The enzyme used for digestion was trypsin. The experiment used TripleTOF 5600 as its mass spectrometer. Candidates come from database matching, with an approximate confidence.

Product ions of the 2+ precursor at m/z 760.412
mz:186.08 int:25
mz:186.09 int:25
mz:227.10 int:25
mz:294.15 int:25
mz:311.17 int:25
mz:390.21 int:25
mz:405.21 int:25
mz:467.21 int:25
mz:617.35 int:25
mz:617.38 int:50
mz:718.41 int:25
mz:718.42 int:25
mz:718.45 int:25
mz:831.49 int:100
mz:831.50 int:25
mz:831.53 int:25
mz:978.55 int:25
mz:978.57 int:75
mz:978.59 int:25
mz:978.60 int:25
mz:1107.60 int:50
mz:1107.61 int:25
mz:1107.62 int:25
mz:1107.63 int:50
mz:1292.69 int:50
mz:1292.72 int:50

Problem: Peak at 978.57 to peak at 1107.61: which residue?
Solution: Observed difference: 129.04. Matching residue: glutamate (E). Residue mass: 129.04.

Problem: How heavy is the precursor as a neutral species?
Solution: 1518.809 Da, i.e. (m/z − 1.00728) × 2.

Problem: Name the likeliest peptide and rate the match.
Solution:
  GAVGQEFLTVLTER	0.99

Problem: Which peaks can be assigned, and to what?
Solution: internal-EFL at 390.21, y3 at 405.21, y6 at 718.41, y7 at 831.49, y8 at 978.57, y9 at 1107.61, y11 at 1292.69

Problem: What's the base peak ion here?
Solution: For m/z 831.49, the assignment is y7: the last 7 residues (LTVLTER), charge 1+.

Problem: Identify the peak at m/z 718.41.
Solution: The peak at m/z 718.41 is the ion y6, which here means the last 6 residues (TVLTER), charge 1+.

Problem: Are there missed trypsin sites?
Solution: The peptide contains none.

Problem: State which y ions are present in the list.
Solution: y3, y6, y7, y8, y9 and y11.